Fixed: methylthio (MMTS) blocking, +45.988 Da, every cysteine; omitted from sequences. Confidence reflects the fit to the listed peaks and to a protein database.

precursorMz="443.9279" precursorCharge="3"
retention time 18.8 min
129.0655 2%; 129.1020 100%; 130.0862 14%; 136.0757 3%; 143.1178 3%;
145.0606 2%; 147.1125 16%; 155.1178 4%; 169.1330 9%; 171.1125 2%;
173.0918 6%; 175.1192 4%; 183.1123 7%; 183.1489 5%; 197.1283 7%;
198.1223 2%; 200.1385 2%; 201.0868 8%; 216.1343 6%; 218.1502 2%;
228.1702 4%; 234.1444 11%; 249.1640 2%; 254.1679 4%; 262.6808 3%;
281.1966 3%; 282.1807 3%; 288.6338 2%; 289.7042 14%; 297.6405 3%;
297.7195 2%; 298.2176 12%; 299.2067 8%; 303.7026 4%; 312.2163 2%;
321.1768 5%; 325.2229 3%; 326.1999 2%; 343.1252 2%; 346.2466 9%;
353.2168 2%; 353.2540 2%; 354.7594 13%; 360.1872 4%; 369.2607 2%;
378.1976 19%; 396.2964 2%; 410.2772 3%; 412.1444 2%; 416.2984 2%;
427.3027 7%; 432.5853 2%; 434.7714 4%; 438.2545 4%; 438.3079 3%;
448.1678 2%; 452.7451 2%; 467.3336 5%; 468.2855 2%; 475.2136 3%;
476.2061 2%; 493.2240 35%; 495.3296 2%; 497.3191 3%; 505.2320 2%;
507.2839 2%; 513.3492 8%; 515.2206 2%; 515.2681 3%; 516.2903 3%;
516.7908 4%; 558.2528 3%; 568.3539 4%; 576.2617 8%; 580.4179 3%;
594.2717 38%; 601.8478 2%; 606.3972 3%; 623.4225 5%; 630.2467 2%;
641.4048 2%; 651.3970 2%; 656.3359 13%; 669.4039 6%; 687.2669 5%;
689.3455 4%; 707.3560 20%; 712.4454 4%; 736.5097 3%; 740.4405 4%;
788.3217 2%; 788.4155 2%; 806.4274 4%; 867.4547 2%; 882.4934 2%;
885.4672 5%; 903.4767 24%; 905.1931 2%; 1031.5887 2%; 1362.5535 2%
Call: KAVKPVLTN(+0.98)GSSK - secure, 99%
Modifications: deamidation on N9 | Mass error: -3.4 ppm | Bond coverage: 11 of 12 | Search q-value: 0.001 | Residues whose order the peaks leave open: K1-A2
Assignments:
y1-H2O	129.10
y6	594.27
y5	493.22
y9	903.48
y7	707.36
y4	378.20
y1	147.11
y1-NH3	130.09
y2	234.14
int PV-CO	169.13
y6-H2O	576.26
b3	299.21
int PV	197.13
b2-NH3	183.11
b4	427.30
y2-H2O	216.13
y3	321.18
b6	623.42
y9-H2O	885.47
y8	806.43
int VK	228.17
y7-H2O	689.35
y4-H2O	360.19
p-NH3(3+)	438.25
b5-NH3(2+)	254.17
b6-NH3(2+)	303.70
b6-NH3	606.40
b3-NH3	282.18
b3-H2O	281.20
int VKP	325.22
int AV-CO	143.12
y5-H2O	475.21
y6(2+)	297.64
b7	736.51
b4-NH3	410.28
b5(2+)	262.68
int KPVL	438.31
y10(2+)	516.29
b9-NH3(2+)	468.29
b2	200.14
int AV	171.11
int GS	145.06
b6(2+)	312.22
y8-H2O	788.42
y10-H2O(2+)	507.28
y6-H2O(2+)	288.63

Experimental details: Organism: Marchantia polymorpha. Proteins were digested with trypsin. Instrument = Orbitrap Exploris 480; fragmentation = HCD.